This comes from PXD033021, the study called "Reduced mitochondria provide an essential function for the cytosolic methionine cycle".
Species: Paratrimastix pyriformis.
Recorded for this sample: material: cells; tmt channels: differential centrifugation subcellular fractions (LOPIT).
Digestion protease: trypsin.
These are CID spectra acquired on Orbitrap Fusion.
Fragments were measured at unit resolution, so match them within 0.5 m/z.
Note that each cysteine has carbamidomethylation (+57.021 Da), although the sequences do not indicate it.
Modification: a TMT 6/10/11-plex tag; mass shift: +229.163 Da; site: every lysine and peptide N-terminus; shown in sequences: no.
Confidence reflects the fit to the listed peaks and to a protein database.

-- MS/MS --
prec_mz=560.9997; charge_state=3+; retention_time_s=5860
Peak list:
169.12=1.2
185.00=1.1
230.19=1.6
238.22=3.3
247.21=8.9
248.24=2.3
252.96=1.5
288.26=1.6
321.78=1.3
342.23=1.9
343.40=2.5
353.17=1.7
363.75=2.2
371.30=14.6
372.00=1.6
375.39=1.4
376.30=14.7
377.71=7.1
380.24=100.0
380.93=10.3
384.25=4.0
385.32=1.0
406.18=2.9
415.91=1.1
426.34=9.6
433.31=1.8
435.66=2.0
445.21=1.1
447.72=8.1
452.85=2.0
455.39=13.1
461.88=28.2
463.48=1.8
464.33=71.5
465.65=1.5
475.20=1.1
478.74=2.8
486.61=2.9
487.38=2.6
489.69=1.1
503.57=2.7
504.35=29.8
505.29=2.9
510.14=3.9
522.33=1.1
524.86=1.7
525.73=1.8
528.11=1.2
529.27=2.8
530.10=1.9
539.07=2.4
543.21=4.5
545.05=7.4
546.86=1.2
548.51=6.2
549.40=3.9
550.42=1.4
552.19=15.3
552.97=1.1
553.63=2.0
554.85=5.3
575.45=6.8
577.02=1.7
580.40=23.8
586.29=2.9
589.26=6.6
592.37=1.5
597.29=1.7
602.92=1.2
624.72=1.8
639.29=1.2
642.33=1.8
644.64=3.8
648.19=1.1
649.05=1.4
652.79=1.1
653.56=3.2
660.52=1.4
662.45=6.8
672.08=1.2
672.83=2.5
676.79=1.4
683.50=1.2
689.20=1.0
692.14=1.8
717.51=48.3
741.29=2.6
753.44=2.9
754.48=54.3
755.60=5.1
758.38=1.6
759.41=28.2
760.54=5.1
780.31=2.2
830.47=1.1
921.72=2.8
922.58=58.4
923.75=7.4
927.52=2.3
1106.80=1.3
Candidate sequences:
  LWGPAPAPSAQK (99%)
Modified residues: only the fixed ones | Molecular formula: C73[13C]8H127N17[15N]2O19 | Theoretical neutral mass: 1679.9765 Da | Intensity explained: 66% | Protein: Pre-mRNA-processing factor 19 (PAPYR_1961, A0ABQ8UQH0) | Residues: 461-472 | Taxon: Paratrimastix pyriformis | Order taken from the database: P4-A5
Peak identities: 343.40 [b1], 376.30 [y1], 380.24 [y5 2+], 426.34 [b6 2+], 452.85 [b7-H2O 2+], 455.39 [y7-H2O 2+], 461.88 [b7 2+], 464.33 [y7 2+], 504.35 [y2], 505.29 [y2 iso1], 529.27 [b2], 548.51 [y9 2+], 575.45 [y3], 580.40 [b10-H2O 2+], 586.29 [b3], 653.56 [b11 2+], 662.45 [y4], 754.48 [b5], 755.60 [b5 iso1], 759.41 [y5], 760.54 [y5 iso1], 922.58 [b7], 923.75 [b7 iso1], 927.52 [y7]